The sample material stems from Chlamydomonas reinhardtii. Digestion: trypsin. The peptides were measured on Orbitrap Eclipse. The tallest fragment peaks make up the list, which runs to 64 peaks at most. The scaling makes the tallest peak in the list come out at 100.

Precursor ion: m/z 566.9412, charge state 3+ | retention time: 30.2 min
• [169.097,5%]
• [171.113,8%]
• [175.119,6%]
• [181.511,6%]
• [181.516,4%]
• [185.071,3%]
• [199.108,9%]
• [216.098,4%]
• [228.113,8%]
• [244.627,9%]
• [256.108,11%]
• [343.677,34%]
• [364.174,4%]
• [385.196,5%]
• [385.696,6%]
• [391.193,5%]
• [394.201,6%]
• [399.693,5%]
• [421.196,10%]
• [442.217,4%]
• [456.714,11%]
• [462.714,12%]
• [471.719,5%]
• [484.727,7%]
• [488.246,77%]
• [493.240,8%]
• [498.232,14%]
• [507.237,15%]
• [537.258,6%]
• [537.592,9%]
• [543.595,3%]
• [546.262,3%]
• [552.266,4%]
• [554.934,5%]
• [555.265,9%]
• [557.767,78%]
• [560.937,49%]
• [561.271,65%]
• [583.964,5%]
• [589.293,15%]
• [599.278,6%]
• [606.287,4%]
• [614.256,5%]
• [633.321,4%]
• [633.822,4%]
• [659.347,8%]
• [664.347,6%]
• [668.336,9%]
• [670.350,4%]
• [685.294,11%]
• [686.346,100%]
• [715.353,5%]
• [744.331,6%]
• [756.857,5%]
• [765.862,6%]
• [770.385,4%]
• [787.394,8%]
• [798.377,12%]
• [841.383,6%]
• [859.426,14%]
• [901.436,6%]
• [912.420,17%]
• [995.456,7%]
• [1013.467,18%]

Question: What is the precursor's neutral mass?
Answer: 1697.802 Da, from (m/z − 1.00728) × 3.

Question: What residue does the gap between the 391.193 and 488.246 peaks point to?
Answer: The separation is 97.053, consistent with proline (P) at residue mass 97.053.

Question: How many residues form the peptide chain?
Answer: Residue count: 15.

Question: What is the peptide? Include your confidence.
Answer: APYTHDINTPTPSER
How sure: 0.99

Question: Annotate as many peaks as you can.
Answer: 169.10 (b2) | 171.11 (internal-TP-CO) | 175.12 (y1) | 199.11 (internal-TP) | 216.10 (internal-NT) | 244.63 (y4++) | 343.68 (y6++) | 385.20 (y7-H2O++) | 391.19 (y3) | 394.20 (y7++) | 399.69 (b7++) | 442.22 (y8-H2O++) | 456.71 (b8++) | 488.25 (y4) | 498.23 (b9-H2O++) | 507.24 (b9++) | 560.94 (precursor-H2O+++) | 561.27 (precursor-H2O+++ M+1) | 589.29 (y5) | 606.29 (b11++) | 614.26 (internal-PYTHD) | 668.34 (y6-H2O) | 685.29 (b6) | 686.35 (y6) | 756.86 (y13-H2O++) | 765.86 (y13++) | 770.39 (a7) | 787.39 (y7) | 798.38 (b7) | 901.44 (y8) | 912.42 (b8) | 995.46 (b9-H2O) | 1013.47 (b9)

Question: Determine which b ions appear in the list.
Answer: b2, b6, b7, b8, b9 and b11.

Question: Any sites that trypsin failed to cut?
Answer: None.

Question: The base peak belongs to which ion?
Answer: What appears at m/z 686.346 is y6, namely the last 6 residues (PTPSER), charge 1+.

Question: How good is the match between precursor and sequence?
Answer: A theoretical m/z of 566.9409 puts the error at +0.5 ppm.